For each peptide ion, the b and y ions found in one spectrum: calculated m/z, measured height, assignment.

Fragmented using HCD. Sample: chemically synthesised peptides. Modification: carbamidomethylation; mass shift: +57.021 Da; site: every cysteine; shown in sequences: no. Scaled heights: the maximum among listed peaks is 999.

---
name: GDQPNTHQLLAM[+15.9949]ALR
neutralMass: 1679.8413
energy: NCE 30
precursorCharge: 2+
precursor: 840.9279
msms:
- [173.056, 47, "b2"]
- [175.119, 152, "y1"]
- [288.203, 39, "y2"]
- [301.114, 106, "b3"]
- [359.240, 69, "y3"]
- [506.276, 61, "y4"]
- [534.803, 58, "y9^2+"]
- [577.313, 143, "y5"]
- [585.327, 61, "y10^2+"]
- [613.258, 39, "b6"]
- [642.348, 39, "y11^2+"]
- [690.397, 131, "y6"]
- [690.874, 999, "y12^2+"]
- [750.317, 104, "b7"]
- [754.904, 227, "y13^2+"]
- [803.481, 158, "y7"]
- [878.375, 87, "b8"]
- [931.539, 232, "y8"]
- [991.459, 82, "b9"]
- [1068.598, 197, "y9"]
- [1104.543, 64, "b10"]
- [1169.646, 71, "y10"]
- [1175.580, 34, "b11"]
- [1283.689, 36, "y11"]
- [1380.742, 120, "y12"]

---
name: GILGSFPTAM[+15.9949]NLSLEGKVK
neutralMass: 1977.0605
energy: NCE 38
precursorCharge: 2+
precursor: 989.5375
msms:
- [147.113, 285, "y1"]
- [171.113, 999, "b2"]
- [246.181, 333, "y2"]
- [284.197, 286, "b3"]
- [341.218, 88, "b4"]
- [431.298, 557, "y4"]
- [560.340, 356, "y5"]
- [673.424, 465, "y6"]
- [702.382, 488, "y13^2+"]
- [760.456, 930, "y7"]
- [873.540, 325, "y8"]
- [987.583, 371, "y9"]
- [1134.619, 118, "y10"]
- [1205.656, 103, "y11"]
- [1403.756, 355, "y13"]

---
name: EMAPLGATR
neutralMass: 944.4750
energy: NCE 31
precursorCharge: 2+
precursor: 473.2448
msms:
- [175.119, 55, "y1"]
- [261.090, 181, "b2"]
- [276.167, 51, "y2"]
- [307.685, 684, "y6^2+"]
- [332.127, 17, "b3"]
- [343.203, 55, "y7^2+"]
- [347.204, 43, "y3"]
- [404.225, 634, "y4"]
- [517.309, 321, "y5"]
- [614.362, 999, "y6"]
- [685.399, 373, "y7"]
- [816.440, 11, "y8"]

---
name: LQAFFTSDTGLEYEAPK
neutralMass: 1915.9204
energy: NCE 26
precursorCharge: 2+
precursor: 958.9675
msms:
- [147.113, 30, "y1"]
- [242.150, 999, "b2"]
- [244.166, 320, "y2"]
- [313.187, 885, "b3"]
- [315.203, 200, "y3"]
- [444.245, 91, "y4"]
- [460.255, 248, "b4"]
- [607.309, 267, "y5"]
- [607.324, 267, "b5"]
- [655.809, 12, "y12^2+"]
- [708.372, 54, "b6"]
- [729.343, 32, "y13^2+"]
- [736.351, 116, "y6"]
- [838.396, 19, "y15^2+"]
- [849.435, 53, "y7"]
- [902.425, 15, "y16^2+"]
- [906.457, 218, "y8"]
- [910.430, 31, "b8"]
- [1007.504, 232, "y9"]
- [1011.478, 23, "b9"]
- [1122.531, 220, "y10"]
- [1181.584, 13, "b11"]
- [1209.563, 461, "y11"]
- [1310.611, 739, "y12"]
- [1310.626, 739, "b12"]
- [1457.679, 560, "y13"]
- [1604.748, 258, "y14"]
- [1675.785, 328, "y15"]

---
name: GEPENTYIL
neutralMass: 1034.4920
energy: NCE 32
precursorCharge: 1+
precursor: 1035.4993
msms:
- [187.071, 170, "b2"]
- [245.186, 207, "y2"]
- [284.124, 274, "b3"]
- [413.167, 253, "b4"]
- [527.210, 332, "b5"]
- [628.257, 871, "b6"]
- [791.321, 999, "b7"]
- [849.435, 959, "y7"]
- [904.405, 425, "b8"]

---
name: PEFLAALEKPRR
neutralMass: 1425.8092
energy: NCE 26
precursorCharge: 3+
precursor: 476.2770
msms:
- [175.119, 48, "y1"]
- [214.640, 6, "y3^2+"]
- [227.103, 376, "b2"]
- [278.688, 85, "y4^2+"]
- [343.209, 8, "y5^2+"]
- [374.171, 97, "b3"]
- [399.751, 19, "y6^2+"]
- [428.273, 32, "y3"]
- [435.269, 77, "y7^2+"]
- [470.788, 311, "y8^2+"]
- [487.255, 23, "b4"]
- [527.330, 271, "y9^2+"]
- [556.368, 20, "y4"]
- [558.292, 10, "b5"]
- [600.864, 999, "y10^2+"]
- [626.856, 10, "b11^2+"]
- [629.329, 9, "b6"]
- [665.385, 470, "y11^2+"]
- [685.410, 5, "y5"]
- [742.413, 3, "b7"]
- [798.494, 3, "y6"]
- [869.532, 2, "y7"]
- [871.456, 4, "b8"]
- [940.569, 1, "y8"]

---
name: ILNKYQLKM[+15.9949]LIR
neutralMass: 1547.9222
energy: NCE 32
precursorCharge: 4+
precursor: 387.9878
msms:
- [175.119, 986, "y1"]
- [227.175, 202, "b2"]
- [274.665, 43, "y4^2+"]
- [288.203, 484, "y2"]
- [338.712, 182, "y5^2+"]
- [395.254, 159, "y6^2+"]
- [401.287, 961, "y3"]
- [403.578, 55, "y9^3+"]
- [441.592, 272, "y10^3+"]
- [459.284, 125, "y7^2+"]
- [479.287, 135, "y11^3+"]
- [540.815, 999, "y8^2+"]
- [548.323, 988, "y4"]
- [604.863, 813, "y9^2+"]
- [661.884, 516, "y10^2+"]
- [676.417, 517, "y5"]
- [760.435, 62, "b6"]
- [789.502, 522, "y6"]
- [917.560, 469, "y7"]
- [1080.623, 265, "y8"]
- [1148.650, 43, "b9"]

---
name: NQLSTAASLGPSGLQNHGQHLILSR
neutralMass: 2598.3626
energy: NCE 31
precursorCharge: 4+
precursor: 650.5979
msms:
- [175.119, 44, "y1"]
- [243.109, 610, "b2"]
- [262.151, 50, "y2"]
- [356.193, 245, "b3"]
- [369.735, 23, "y6^2+"]
- [375.235, 108, "y3"]
- [443.225, 64, "b4"]
- [462.275, 28, "y8^2+"]
- [472.600, 9, "y12^3+"]
- [488.319, 99, "y4"]
- [491.608, 28, "y13^3+"]
- [520.618, 29, "y14^3+"]
- [530.804, 46, "y9^2+"]
- [544.273, 19, "b5"]
- [552.969, 619, "y15^3+"]
- [571.976, 494, "y16^3+"]
- [587.826, 47, "y10^2+"]
- [601.403, 58, "y5"]
- [609.671, 84, "y17^3+"]
- [615.310, 63, "b6"]
- [638.682, 59, "y18^3+"]
- [651.855, 71, "y11^2+"]
- [662.361, 45, "y19^3+"]
- [686.040, 14, "y20^3+"]
- [686.347, 66, "b7"]
- [708.397, 78, "y12^2+"]
- [719.722, 12, "y21^3+"]
- [736.908, 221, "y13^2+"]
- [738.462, 42, "y6"]
- [773.379, 91, "b8"]
- [780.424, 252, "y14^2+"]
- [786.428, 16, "y23^3+"]
- [828.950, 832, "y15^2+"]
- [857.461, 999, "y16^2+"]
- [866.521, 14, "y7"]
- [886.463, 9, "b9"]
- [914.003, 183, "y17^2+"]
- [923.542, 71, "y8"]
- [943.484, 14, "b10"]
- [957.519, 191, "y18^2+"]
- [993.037, 86, "y19^2+"]
- [1028.556, 37, "y20^2+"]
- [1060.601, 32, "y9"]
- [1079.080, 14, "y21^2+"]
- [1174.644, 32, "y10"]
- [1302.703, 13, "y11"]

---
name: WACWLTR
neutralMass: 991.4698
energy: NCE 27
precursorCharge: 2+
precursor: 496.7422
msms:
- [175.119, 78, "y1"]
- [258.124, 252, "b2"]
- [276.167, 197, "y2"]
- [368.184, 112, "y5^2+"]
- [389.251, 219, "y3"]
- [403.703, 3, "y6^2+"]
- [418.154, 111, "b3"]
- [575.330, 363, "y4"]
- [604.234, 8, "b4"]
- [735.361, 999, "y5"]
- [806.398, 636, "y6"]

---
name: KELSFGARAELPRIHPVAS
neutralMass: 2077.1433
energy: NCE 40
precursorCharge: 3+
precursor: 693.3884
msms:
- [106.050, 344, "y1"]
- [177.087, 228, "y2"]
- [258.145, 367, "b2"]
- [371.229, 195, "b3"]
- [373.208, 394, "y4"]
- [510.267, 160, "y5"]
- [728.407, 190, "b13^2+"]
- [737.418, 209, "y14^2+"]
- [810.952, 284, "y15^2+"]
- [853.478, 381, "b15^2+"]
- [854.468, 847, "y16^2+"]
- [876.505, 260, "y8"]
- [889.489, 162, "b8"]
- [911.010, 905, "y17^2+"]
- [960.526, 321, "b9"]
- [975.531, 999, "y18^2+"]
- [989.589, 296, "y9"]
- [1189.669, 247, "y11"]